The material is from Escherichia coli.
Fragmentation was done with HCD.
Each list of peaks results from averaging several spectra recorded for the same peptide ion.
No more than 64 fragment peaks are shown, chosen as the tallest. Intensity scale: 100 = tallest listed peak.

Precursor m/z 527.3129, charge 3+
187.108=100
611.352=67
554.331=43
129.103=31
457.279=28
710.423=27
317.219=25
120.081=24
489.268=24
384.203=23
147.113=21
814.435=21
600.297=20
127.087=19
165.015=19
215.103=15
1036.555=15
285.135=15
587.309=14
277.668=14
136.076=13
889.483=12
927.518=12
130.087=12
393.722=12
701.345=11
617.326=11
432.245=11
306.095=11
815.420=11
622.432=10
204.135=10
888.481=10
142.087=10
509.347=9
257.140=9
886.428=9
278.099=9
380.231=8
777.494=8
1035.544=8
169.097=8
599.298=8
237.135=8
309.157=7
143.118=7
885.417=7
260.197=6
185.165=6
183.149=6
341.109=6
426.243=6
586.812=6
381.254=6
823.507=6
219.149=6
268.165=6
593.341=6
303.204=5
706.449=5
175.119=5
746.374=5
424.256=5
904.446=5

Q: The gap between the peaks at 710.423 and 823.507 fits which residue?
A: The spacing of 113.084 matches leucine or isoleucine (L/I), whose residue mass is 113.084.

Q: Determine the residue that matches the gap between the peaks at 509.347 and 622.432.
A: Gap: 113.085 | Match: leucine or isoleucine (L/I) | Residue mass: 113.084

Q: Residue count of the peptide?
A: 16 residues long.

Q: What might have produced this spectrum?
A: IKGPILC[+31.9898]LVGPPGVGK
Estimated probability: 99%

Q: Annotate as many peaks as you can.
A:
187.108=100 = y2-NH3
611.352=67 = y7
554.331=43 = y6
129.103=31 = y1-H2O
457.279=28 = y5
710.423=27 = y8
317.219=25 = ?
120.081=24 = ?
489.268=24 = ?
384.203=23 = ?
147.113=21 = y1
814.435=21 = ?
600.297=20 = ?
127.087=19 = ?
165.015=19 = ?
215.103=15 = ?
1036.555=15 = ?
285.135=15 = ?
587.309=14 = ?
277.668=14 = y6++
136.076=13 = ?
889.483=12 = ?
927.518=12 = ?
130.087=12 = y1-NH3
393.722=12 = ?
701.345=11 = ?
617.326=11 = ?
432.245=11 = ?
306.095=11 = ?
815.420=11 = ?
622.432=10 = b6
204.135=10 = y2
888.481=10 = ?
142.087=10 = ?
509.347=9 = b5
257.140=9 = ?
886.428=9 = ?
278.099=9 = ?
380.231=8 = ?
777.494=8 = ?
1035.544=8 = ?
169.097=8 = ?
599.298=8 = ?
237.135=8 = ?
309.157=7 = int. GPPG
143.118=7 = ?
885.417=7 = ?
260.197=6 = ?
185.165=6 = ?
183.149=6 = ?
341.109=6 = ?
426.243=6 = ?
586.812=6 = ?
381.254=6 = int. GPIL
823.507=6 = y9
219.149=6 = ?
268.165=6 = int. GPI
593.341=6 = ?
303.204=5 = y3
706.449=5 = ?
175.119=5 = ?
746.374=5 = ?
424.256=5 = ?
904.446=5 = ?

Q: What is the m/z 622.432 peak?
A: The ion at m/z 622.432 is b6, corresponding to the first 6 residues (IKGPIL), charge 1+.

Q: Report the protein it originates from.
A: Lon protease (lon, P0A9M0), residues 347 to 362.

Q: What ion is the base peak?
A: Ion y2-NH3 is the peak at m/z 187.108: the last 2 residues (GK), charge 1+ after loss of ammonia.